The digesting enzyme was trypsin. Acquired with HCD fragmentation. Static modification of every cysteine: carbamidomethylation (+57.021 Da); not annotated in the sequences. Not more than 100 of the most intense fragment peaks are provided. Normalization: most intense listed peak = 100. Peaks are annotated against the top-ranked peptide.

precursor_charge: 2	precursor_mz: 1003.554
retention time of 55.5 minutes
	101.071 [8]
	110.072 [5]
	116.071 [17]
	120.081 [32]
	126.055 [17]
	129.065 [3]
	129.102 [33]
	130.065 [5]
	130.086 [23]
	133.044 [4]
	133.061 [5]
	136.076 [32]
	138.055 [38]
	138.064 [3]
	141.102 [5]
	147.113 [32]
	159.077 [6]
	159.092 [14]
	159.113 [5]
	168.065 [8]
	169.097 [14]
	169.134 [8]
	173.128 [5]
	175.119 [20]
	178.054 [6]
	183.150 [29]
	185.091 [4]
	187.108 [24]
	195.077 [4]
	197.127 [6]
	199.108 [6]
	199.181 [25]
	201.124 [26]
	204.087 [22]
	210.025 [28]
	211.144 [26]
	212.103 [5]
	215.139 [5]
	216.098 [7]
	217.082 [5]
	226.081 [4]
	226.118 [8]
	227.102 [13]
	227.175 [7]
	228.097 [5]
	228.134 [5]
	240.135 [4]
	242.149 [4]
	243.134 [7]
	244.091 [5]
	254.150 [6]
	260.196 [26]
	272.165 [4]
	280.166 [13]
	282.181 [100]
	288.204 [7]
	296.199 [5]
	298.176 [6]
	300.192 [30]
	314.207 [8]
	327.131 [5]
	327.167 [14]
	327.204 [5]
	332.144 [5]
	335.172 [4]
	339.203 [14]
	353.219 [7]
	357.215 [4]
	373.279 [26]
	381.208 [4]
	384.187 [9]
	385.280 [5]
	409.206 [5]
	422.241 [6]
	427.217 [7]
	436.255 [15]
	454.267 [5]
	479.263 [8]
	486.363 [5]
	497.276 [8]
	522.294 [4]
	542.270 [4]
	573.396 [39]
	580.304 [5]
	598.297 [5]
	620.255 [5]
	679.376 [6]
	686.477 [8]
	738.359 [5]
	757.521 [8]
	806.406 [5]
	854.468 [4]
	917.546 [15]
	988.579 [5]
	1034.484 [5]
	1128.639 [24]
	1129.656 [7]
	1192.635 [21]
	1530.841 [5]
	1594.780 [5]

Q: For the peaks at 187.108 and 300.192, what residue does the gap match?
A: For a gap of 113.084, the match is leucine or isoleucine (L/I), with residue mass 113.084.

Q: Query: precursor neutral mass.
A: The expression (m/z − 1.00728) × 2 evaluates to 2005.093 Da.

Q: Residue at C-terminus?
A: K = lysine.

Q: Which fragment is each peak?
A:
m/z 147.113: y1 +K
m/z 260.196: y2 +L
m/z 373.279: y3 +L
m/z 486.363: y4 +I
m/z 573.396: y5 +S
m/z 686.477: y6 +I
m/z 757.521: y7 +A
m/z 917.546: y8 +C
m/z 988.579: y9 +A
m/z 1192.635: y11 +GM[+15.9949]
m/z 187.108: b2 +VS
m/z 300.192: b3 +I
m/z 129.102: y1-18
m/z 130.086: y1-17
m/z 1128.639: y11-64
m/z 169.097: b2-18
m/z 282.181: b3-18
m/z 159.113: a2
m/z 216.098: internal-GTG
m/z 314.207: internal-SII
m/z 133.044: imm. C(cam)

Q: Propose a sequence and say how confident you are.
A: VSIIGTGSVGM[+15.9949]ACAISILLK
Confidence: 0.99

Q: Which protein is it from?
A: L-lactate dehydrogenase A-like 6B (LDHAL6B, Q9BYZ2), residues 72 to 91.

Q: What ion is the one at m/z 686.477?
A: It is y6 at m/z 686.477: the last 6 residues (ISILLK), charge 1+.

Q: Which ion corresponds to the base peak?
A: m/z 282.181 is b3-18: the first 3 residues (VSI), charge 1+ after loss of water.